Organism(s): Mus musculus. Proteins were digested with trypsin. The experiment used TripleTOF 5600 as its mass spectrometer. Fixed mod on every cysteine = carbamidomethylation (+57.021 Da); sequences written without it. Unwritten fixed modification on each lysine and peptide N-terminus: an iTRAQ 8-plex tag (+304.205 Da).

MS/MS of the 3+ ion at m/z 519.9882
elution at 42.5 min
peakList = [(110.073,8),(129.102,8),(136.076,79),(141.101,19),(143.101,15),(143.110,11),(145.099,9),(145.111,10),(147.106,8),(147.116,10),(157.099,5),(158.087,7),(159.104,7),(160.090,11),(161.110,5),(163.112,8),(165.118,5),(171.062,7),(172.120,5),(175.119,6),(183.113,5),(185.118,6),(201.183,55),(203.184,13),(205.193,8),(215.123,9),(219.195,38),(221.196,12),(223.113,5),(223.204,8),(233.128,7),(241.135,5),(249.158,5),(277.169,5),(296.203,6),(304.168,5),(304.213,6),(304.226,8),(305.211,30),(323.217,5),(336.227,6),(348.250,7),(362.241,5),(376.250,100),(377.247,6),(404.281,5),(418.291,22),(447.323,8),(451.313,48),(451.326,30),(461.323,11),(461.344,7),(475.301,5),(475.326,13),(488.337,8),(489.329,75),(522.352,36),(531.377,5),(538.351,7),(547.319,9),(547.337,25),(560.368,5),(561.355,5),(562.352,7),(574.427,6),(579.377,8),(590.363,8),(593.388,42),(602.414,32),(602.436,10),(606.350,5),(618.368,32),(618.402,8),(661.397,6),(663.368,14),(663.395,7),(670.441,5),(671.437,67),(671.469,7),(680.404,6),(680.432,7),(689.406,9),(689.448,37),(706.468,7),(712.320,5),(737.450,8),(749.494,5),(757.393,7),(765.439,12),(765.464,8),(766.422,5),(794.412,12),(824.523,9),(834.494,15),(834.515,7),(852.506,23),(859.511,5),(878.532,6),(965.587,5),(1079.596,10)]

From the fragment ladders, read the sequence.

Precursor: m/z 519.9882; charge: 3+; neutral mass: 1556.943 Da.

With water plus a proton (19.018) as the starting point, the y ladder from the C-terminus reads:
y1 451.313: +432.295 = K(+304.21)
y2 522.352: +71.039 = A
y3 593.388: +71.036 = A
y4 706.468: +113.080 = L/I
Beyond the last y ion, up to the whole peptide (MH+): 851.48 = a stretch of undetermined residues

b series, read from the N-terminus, beginning at a proton (1.007):
b1 376.250: +375.243 = A with the terminal +304.21
b2 489.329: +113.079 = L/I
b3 602.414: +113.085 = L/I
b4 689.448: +87.034 = S
b5 852.506: +163.058 = Y
b6 965.587: +113.081 = L/I
Last b ion to whole peptide (MH+, less water): 574.35 = a stretch of undetermined residues

Match = AILSYLAAK, mass (calc.) = 1556.975 Da. The masses do not tell L from I, so that choice is not read from the ladders.

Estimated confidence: 0.90
Marked peaks: 451.313 -> y1, 522.352 -> y2, 593.388 -> y3, 706.468 -> y4, 376.250 -> b1, 489.329 -> b2, 602.414 -> b3, 689.448 -> b4, 852.506 -> b5, 965.587 -> b6, 671.437 -> b4-H2O, 834.494 -> b5-H2O, 348.250 -> a1, 574.427 -> a3, 136.076 -> imm. Y, 305.211 -> cleaved tag